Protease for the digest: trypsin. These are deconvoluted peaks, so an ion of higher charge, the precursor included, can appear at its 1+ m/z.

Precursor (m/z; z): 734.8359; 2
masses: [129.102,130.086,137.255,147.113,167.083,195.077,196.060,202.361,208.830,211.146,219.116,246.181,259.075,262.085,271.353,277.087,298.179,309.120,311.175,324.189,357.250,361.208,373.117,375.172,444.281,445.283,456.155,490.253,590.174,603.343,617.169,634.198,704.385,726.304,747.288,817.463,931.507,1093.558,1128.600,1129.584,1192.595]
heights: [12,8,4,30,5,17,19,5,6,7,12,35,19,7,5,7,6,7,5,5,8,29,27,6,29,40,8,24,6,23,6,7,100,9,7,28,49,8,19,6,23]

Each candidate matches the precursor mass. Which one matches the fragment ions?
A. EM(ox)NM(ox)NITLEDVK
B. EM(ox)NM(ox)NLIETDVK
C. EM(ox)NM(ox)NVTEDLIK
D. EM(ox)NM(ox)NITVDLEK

EM(ox)NM(ox)NITLEDVK, listed as A. b and y ions matched in the spectrum: 10 for A, 8 for B, 5 for C and 7 for D.

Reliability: 99%
Marked peaks: 129.10 (y(1)-H2O), 130.09 (y(1)-NH3), 147.11 (y(1)), 246.18 (y(2)), 259.08 (b(2)-H2O), 262.09 (int. M(ox)N), 277.09 (b(2)), 361.21 (y(3)), 373.12 (b(3)-H2O), 375.17 (int. M(ox)NI), 490.25 (y(4)), 603.34 (y(5)), 634.20 (b(5)-H2O), 704.39 (y(6)), 747.29 (b(6)-H2O), 817.46 (y(7)), 931.51 (y(8)), 1192.60 (y(10))